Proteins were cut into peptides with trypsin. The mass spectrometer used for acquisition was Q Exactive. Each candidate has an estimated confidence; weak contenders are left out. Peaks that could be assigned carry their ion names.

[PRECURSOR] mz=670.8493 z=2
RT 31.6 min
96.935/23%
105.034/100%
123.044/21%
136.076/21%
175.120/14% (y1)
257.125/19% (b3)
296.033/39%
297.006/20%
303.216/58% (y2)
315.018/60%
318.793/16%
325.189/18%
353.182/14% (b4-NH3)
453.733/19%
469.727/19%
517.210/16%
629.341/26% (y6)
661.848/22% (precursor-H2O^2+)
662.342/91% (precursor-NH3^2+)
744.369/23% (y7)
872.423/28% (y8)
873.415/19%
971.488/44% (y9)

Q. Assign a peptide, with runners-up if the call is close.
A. QGALVQDGGPDKR (confidence 0.99)

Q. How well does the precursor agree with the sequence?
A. The theoretical m/z is 670.8495, which gives an error of -0.3 ppm.